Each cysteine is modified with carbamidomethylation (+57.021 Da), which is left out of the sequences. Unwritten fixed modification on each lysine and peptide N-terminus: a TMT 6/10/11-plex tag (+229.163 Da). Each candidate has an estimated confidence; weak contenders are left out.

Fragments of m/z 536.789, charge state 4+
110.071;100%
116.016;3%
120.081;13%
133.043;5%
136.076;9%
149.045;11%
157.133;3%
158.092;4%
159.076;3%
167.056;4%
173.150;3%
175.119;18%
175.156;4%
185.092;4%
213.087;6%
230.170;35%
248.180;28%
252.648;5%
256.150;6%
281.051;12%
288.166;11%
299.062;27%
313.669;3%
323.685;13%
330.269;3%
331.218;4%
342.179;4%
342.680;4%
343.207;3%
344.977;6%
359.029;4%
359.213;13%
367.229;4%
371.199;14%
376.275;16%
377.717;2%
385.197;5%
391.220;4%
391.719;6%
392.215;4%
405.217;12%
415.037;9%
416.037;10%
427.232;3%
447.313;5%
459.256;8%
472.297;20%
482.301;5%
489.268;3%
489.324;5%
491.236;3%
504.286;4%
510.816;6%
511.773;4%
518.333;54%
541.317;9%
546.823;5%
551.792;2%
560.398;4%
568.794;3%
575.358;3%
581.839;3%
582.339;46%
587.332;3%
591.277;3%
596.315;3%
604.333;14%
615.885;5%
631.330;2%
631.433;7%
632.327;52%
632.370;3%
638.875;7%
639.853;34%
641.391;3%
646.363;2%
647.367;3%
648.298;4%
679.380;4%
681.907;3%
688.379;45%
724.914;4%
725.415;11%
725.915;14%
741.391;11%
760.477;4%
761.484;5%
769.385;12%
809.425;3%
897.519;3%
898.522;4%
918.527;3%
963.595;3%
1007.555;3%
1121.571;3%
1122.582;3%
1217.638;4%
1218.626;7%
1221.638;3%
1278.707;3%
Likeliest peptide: ELCHPDAENAFKVR [0.99]
Mods: only the fixed ones
Formula: C88[13C]8H152N24[15N]2O27S
Monoisotopic mass: 2143.1250 Da
Intensity explained: 51%
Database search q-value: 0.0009
Taxon: Mus musculus
Fragment assignments: [(110.071, "imm H"), (120.081, "imm F"), (133.043, "imm C(cam)"), (158.092, "y1-NH3"), (175.119, "y1"), (185.092, "internal PD-CO"), (213.087, "internal PD"), (230.170, "tag ion"), (331.218, "a1"), (359.213, "b1"), (385.197, "b4 2+"), (459.256, "y10 3+"), (472.297, "b2"), (482.301, "y6 2+"), (491.236, "b6 2+"), (546.823, "y7 2+"), (582.339, "y8 2+"), (591.277, "b8 2+"), (604.333, "a3"), (632.327, "b3"), (639.853, "y9 2+"), (648.298, "b9 2+"), (679.380, "y10-H2O 2+"), (688.379, "y10 2+"), (741.391, "a4"), (761.484, "y4-NH3"), (769.385, "b4"), (963.595, "y6"), (1278.707, "y9")]

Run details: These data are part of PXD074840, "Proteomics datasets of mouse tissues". The biological material was derived from Mus musculus. Sample details: strain: C57BL/6N; sex: male and female mixed in TMT set. Digestion: trypsin. Tandem mass spectra were obtained on Orbitrap Exploris 240 by means of HCD fragmentation.